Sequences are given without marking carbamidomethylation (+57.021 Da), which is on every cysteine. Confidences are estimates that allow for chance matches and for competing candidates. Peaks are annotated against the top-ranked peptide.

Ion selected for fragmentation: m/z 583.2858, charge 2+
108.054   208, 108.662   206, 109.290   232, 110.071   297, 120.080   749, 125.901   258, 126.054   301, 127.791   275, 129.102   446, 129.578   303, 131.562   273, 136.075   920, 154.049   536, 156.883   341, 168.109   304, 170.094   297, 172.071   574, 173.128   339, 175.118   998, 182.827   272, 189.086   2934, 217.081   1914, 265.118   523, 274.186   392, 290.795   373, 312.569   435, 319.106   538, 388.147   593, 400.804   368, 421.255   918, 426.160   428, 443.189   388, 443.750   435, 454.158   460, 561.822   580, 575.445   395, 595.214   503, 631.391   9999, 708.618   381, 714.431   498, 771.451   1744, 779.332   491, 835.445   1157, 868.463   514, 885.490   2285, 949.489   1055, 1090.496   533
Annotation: y1 +R = 175.118, y2 +V = 274.186, y3 +F = 421.255, y5 +PI = 631.391, y7 +GM[Oxidation] = 835.445, y8 +N = 949.489, b2 +SE = 217.081, b4 +NG = 388.147, y6-CH4SO = 714.431, y7-CH4SO = 771.451, y8-CH4SO = 885.490, a2 = 189.086, int NG = 172.071, int NGM[Oxidation] = 319.106, imm. F = 120.080
Likeliest peptide: SENGM[Oxidation]PIFVR [very strong]
Elemental formula: C50H80N14O16S; Error: -2.3 ppm; Matched intensity: 68%; Bond coverage: 7 of 9; From protein: Heavy metal efflux pump, CzcA family (Fjoh_4482, A5FBD3); Location: 247-256; Organism: Flavobacterium johnsoniae; Measured neutral mass: 1164.557 Da; Stretches of unproven order: S1-E2, P6-I7

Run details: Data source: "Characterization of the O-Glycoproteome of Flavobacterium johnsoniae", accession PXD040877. Sample species: Flavobacterium johnsoniae UW101. Recorded for this sample: strain: UW101; extract: SDS-PAGE gel bands, trypsin digest. Digestion protease: trypsin. The mass spectrometer used for acquisition was Orbitrap Fusion Lumos.